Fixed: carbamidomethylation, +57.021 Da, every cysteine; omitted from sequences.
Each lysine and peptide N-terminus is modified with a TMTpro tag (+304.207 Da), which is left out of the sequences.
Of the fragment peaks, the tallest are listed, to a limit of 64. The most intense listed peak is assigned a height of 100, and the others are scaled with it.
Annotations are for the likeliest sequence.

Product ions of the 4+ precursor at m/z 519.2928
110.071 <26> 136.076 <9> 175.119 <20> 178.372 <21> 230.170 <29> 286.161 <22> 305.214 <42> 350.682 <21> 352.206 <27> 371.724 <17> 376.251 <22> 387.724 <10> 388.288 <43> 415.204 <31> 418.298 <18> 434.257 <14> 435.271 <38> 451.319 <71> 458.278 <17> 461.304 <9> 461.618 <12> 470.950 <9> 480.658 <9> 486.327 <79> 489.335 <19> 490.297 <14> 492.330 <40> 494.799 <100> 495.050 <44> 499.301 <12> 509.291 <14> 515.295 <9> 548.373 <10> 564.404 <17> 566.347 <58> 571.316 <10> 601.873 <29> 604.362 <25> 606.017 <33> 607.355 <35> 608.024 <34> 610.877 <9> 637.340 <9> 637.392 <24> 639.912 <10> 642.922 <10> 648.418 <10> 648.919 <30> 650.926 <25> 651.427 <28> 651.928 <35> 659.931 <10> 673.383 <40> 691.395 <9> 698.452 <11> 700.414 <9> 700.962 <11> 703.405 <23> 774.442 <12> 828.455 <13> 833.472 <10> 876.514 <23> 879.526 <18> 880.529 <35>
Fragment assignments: y1 +K (451.319); y2 +D (566.347); y3 +H (703.405); y3++ (352.206); y4 +A (774.442); y4++ (387.724); y6+++ +PK (435.271); b1 +A (376.251); b2 +L (489.335); b3 +D (604.362); b4-H3PO4 (673.383); b6-H3PO4++ (601.873); b7-H3PO4++ (637.392); p-H3PO4++++ (494.799); immonium H (110.071); whole tag (305.214); p-H3PO4++++ isotope (495.050)
Rank 1: ALDS(ph)PKAHDK [99%]
Modifications: phosphorylation on S4; Elemental formula: C70[13C]21H152N17[15N]6O28P; Theoretical neutral mass: 2073.1441 Da; Mass error: -1.0 ppm; Explained intensity: 40%; Organism: Mus musculus; Residues the ladder does not order: P5-K6

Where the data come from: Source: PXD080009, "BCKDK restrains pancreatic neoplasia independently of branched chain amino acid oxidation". Source species: Mus musculus. Sample details: material: pancreas tissue; extract: phosphopeptide enrichment (Fe-NTA). Proteins were proteolysed with trypsin. These are HCD spectra acquired on Orbitrap Fusion Lumos.